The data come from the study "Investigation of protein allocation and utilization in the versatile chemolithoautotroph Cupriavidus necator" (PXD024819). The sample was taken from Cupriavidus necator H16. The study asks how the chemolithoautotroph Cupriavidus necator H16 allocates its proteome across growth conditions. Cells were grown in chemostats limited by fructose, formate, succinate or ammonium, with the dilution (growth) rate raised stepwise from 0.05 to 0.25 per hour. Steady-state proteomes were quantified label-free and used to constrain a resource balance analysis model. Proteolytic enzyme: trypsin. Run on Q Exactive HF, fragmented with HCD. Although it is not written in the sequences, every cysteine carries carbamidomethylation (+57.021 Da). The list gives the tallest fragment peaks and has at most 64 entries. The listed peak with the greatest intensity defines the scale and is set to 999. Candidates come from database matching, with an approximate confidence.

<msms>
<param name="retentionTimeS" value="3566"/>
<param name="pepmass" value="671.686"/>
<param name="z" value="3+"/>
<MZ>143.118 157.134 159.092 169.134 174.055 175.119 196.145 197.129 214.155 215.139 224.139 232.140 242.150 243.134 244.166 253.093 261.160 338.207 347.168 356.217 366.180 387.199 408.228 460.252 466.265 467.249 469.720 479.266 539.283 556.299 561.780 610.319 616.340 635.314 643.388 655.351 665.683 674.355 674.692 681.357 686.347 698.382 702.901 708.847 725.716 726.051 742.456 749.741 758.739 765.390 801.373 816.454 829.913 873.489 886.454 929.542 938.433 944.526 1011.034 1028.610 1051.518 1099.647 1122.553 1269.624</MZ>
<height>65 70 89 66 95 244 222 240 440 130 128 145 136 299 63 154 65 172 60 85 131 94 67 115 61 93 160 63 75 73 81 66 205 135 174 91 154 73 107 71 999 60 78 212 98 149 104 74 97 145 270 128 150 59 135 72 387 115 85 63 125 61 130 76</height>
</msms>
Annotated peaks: 175.119 = y1, 387.199 = y3, 686.347 = y6, 801.373 = y7, 938.433 = y8, 469.720 = y8^2, 1051.518 = y9, 1122.553 = y10, 561.780 = y10^2, 1269.624 = y11, 635.314 = y11^2, 708.847 = y12^2, 765.390 = y13^2, 829.913 = y14^2, 886.454 = y15^2, 242.150 = b2, 224.139 = b2-18, 338.207 = b3-17, 466.265 = b4-18, 467.249 = b4-17, 873.489 = b7-18, 944.526 = b8-18, 655.351 = b11-18^2, 214.155 = a2, 665.683 = p-18^3, 215.139 = internal-LE-28, 243.134 = internal-LE, 253.093 = internal-HD, 261.160 = internal-IF, 356.217 = internal-ILE, 366.180 = internal-FFA, 408.228 = internal-IFF, 479.266 = internal-IFFA
Peptide: QILEIFFAIHDPTTPDR [very high, 99%]
Mods: none | Calculated mass: 2012.0367 Da | Explained intensity: 65% | Backbone bonds with an ion: 12 of 16 | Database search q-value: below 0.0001 | From protein: Peptide methionine sulfoxide reductase MsrA (msrA, Q0K7Y7) | Protein's organism: Cupriavidus necator | Measured neutral mass: 2012.036 Da | Order taken from the database: Q1-I2, P12-T14, P15-D16